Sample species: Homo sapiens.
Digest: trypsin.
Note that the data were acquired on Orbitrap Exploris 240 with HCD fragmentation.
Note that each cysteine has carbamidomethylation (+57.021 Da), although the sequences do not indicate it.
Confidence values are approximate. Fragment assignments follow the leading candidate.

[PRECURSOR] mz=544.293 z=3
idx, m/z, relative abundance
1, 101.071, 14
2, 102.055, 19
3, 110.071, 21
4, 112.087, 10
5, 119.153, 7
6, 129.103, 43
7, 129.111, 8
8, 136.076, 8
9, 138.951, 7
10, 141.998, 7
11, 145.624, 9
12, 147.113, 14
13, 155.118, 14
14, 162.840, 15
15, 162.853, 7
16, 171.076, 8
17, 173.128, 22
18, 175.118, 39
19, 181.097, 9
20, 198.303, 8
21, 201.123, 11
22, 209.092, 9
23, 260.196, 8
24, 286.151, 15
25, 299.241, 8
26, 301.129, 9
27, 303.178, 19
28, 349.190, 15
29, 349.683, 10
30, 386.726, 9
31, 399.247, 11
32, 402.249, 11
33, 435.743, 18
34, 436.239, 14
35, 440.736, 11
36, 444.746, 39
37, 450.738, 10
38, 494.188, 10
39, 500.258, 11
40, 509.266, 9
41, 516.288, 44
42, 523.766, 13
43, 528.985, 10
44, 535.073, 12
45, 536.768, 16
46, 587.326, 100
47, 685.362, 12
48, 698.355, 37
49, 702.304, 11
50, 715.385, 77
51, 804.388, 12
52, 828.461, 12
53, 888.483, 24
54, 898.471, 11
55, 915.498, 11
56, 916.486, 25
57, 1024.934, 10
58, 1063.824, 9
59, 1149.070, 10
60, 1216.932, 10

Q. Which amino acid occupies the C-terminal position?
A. Arginine (R).

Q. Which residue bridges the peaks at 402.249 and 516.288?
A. Peak-to-peak difference 114.039; matches asparagine (N), residue mass 114.043.

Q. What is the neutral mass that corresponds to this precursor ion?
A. (m/z − 1.00728) × 3 = 1629.857 Da.

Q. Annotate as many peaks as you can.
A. y1 (175.118); y2 (303.178); y3 (402.249); y4 (516.288); y6 (715.385); y7 (828.461); y8 (915.498); b3 (399.247); b5 (587.326); b8 (916.486); y2-NH3 (286.151); b6-H2O (698.355); b6-H2O++ (349.683); b8-H2O (898.471); int(SL-CO) (173.128); int(SL) (201.123); imm(Q) (101.071); imm(E) (102.055); imm(R-NH3) (112.087)

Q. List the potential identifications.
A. RNKSTESLQANVQR (prob. 99%)

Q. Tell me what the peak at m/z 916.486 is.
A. m/z 916.486 is assigned as b8, that is, the first 8 residues (RNKSTESL), charge 1+.